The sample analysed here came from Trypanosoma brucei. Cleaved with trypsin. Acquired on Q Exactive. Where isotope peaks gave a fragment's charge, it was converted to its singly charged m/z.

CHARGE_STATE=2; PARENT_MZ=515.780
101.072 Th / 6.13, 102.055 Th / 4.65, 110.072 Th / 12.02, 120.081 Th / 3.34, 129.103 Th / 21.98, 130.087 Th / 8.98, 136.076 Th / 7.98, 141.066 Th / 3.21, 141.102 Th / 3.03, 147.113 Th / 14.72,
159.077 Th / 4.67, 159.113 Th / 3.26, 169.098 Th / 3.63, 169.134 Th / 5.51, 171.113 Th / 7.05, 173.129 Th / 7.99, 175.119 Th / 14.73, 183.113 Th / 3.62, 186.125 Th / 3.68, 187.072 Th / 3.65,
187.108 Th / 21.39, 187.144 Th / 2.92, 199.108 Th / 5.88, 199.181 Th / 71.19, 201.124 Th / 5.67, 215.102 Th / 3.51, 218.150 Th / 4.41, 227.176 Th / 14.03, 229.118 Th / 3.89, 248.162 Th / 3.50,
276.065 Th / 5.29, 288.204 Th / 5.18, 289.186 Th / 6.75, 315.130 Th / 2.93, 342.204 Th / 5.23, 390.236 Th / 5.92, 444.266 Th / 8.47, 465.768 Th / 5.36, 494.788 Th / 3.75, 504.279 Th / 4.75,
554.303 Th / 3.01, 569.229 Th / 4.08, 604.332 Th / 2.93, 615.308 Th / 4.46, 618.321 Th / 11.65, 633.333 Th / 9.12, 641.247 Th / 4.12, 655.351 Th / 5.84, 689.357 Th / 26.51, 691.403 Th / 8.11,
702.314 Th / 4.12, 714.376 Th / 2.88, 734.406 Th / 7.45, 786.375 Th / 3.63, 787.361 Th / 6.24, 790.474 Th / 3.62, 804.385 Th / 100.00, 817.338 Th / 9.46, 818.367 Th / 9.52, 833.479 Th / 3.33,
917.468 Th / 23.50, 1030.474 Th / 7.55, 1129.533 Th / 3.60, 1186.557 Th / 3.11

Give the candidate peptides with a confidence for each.
LLDANNTAAK
ID confidence: confident

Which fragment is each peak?
147.11: y(1), 218.15: y(2), 289.19: y(3), 390.24: y(4), 504.28: y(5), 618.32: y(6), 689.36: y(7), 804.39: y(8), 917.47: y(9), 227.18: b(2), 342.20: b(3), 129.10: y(1)-H2O, 130.09: y(1)-NH3, 201.12: y(2)-NH3, 786.38: y(8)-H2O, 787.36: y(8)-NH3, 199.18: a(2), 159.08: internal DA-CO, 187.07: internal DA, 229.12: internal LD

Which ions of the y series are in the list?
y1, y2, y3, y4, y5, y6, y7, y8 and y9.

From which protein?
Uncharacterized protein (Tb07.8P12.730, Q57U03), residues 273 to 282.

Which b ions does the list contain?
b2 and b3.